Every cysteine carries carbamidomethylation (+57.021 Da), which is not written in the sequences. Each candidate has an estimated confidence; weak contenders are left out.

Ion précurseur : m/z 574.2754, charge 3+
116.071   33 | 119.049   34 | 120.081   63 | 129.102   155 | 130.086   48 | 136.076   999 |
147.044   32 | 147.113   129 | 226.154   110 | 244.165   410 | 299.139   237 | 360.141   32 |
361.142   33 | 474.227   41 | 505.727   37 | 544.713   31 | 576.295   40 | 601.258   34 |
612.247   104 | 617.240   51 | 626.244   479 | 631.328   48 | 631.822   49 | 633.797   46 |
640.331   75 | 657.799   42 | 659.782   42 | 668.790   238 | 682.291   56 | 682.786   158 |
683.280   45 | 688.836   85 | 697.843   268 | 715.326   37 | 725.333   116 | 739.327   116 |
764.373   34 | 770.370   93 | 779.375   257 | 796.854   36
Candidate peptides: {"YYDQAVSGISEIIPK plus a calcium ion in place of two protons (+37.947 Da), site not determined": "tentative, 40%"}
Annotated peaks: 129.10 [y1-18]; 130.09 [y1-17]; 136.08 [Imm-Y]; 147.11 [y1]; 226.15 [y2-18]; 244.17 [y2]; 299.14 [a2]; 631.33 [y12-18^2]; 631.82 [y12-17^2]; 640.33 [y12^2]; 688.84 [y13-18^2]; 697.84 [y13^2]; 770.37 [y14-18^2]; 779.38 [y14^2]

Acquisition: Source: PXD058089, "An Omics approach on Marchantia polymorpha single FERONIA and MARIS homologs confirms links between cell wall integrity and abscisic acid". Taxon: Marchantia polymorpha. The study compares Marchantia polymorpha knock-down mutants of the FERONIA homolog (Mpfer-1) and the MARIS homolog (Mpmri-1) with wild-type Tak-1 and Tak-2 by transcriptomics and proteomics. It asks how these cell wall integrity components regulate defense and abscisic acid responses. Conditions of this sample: run type: fraction series; material: thallus with rhizoids; pooled conditions: Tak-1, Tak-2, Mpfer-1, Mpmri-1; extract: strong cation exchange fractionation; fraction: SCX fraction 5. The sample was digested using trypsin. MS2 spectra: HCD, acquired on Q Exactive Plus.